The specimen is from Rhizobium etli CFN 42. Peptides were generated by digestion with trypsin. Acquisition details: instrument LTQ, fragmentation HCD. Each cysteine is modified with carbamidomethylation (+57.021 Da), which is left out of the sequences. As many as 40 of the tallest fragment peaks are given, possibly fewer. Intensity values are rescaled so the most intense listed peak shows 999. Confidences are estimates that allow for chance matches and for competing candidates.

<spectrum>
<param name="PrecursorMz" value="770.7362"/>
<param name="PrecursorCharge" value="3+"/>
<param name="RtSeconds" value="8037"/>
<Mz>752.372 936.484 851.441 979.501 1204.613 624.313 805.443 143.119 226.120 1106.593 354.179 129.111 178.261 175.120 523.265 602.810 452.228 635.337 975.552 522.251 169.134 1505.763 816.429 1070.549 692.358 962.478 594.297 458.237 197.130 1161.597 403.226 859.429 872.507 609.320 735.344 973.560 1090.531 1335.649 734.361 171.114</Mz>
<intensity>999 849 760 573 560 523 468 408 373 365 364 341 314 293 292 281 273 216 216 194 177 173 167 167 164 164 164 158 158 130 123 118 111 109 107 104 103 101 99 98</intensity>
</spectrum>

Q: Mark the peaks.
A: 143.119 is a2 | 169.134 is int(PV-CO) | 171.114 is b2 | 175.120 is y1 | 197.130 is int(PV) | 226.120 is int(PQ) | 354.179 is int(PQQ) | 403.226 is b8^2+ | 452.228 is y4 | 522.251 is int(PVMGH) | 523.265 is y5 | 594.297 is y11-NH3^2+ | 602.810 is y11^2+ | 624.313 is y6 | 635.337 is int(PVMGHI) | 692.358 is b7 | 734.361 is y7-H2O | 735.344 is y7-NH3 | 752.372 is y7 | 805.443 is b8 | 851.441 is y8 | 962.478 is y9-NH3 | 975.552 is b10 | 979.501 is y9 | 1070.549 is y20^2+ | 1090.531 is y10-NH3 | 1106.593 is b11 | 1204.613 is y11 | 1335.649 is y12 | 1505.763 is y14

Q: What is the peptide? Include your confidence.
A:
#1 GIPVMGHIGLMPQQVQTAGGYR (confidence 0.99)

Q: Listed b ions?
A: b2, b7, b8, b10 and b11.

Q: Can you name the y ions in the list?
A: y1, y4, y5, y6, y7, y8, y9, y11, y12, y14 and y20.

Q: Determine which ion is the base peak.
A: What appears at m/z 752.372 is y7, namely the last 7 residues (QTAGGYR), charge 1+.